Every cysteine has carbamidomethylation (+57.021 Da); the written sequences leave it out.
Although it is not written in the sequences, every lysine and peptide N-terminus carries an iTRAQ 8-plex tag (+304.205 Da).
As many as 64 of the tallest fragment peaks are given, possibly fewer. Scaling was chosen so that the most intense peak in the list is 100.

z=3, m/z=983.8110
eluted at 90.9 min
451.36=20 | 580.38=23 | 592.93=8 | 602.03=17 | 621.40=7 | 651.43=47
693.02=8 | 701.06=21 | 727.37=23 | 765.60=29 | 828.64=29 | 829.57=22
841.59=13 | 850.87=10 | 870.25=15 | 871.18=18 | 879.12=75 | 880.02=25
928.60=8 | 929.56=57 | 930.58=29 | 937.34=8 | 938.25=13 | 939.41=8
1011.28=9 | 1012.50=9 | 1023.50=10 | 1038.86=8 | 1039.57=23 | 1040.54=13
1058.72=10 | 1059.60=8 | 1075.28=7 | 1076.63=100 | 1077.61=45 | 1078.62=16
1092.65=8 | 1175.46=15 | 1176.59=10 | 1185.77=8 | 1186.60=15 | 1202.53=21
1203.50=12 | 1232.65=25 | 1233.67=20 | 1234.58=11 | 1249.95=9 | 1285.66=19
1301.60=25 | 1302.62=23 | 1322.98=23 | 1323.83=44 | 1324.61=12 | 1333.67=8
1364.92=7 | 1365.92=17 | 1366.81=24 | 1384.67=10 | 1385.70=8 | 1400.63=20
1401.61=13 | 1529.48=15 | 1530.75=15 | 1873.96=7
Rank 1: WGDAGAEYVM(ox)ESTGVFTTM(ox)EK
Chance of being right: 95%
Modifications: oxidation on M10 and oxidation on M19; Explained intensity: 45%; Bonds covered: 9 of 20; Source protein: Glyceraldehyde-3-phosphate dehydrogenase (Gapdh, E9PTV9); Protein positions: 61-81; Measured neutral mass: 2948.411 Da; Order not fixed by the main ion series: W1-M10, G14-V15
Matched peaks: 451.36: y1 | 580.38: y2 | 701.06: b10^2 | 727.37: y3 | 765.60: b11^2 | 879.12: b14-18^2 | 928.60: b15-18^2 | 929.56: y5 | 930.58: y5 13C | 937.34: b15^2 | 1011.28: b16^2 | 1076.63: y6 | 1077.61: y6 13C | 1185.77: b19^2 | 1232.65: y8 | 1233.67: y8 13C | 1249.95: b20^2 | 1333.67: y9 | 1400.63: b10 | 1401.61: b10 13C | 1873.96: b15

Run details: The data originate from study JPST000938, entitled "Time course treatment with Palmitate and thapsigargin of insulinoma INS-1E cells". Biological source: Rattus rattus. Sample conditions: material: INS-1E insulinoma cells; strain: INS-1E. Protease: trypsin. Instrument: LTQ Orbitrap Velos (fragmentation by CID). The fragment scans are low resolution (about ±0.5 m/z).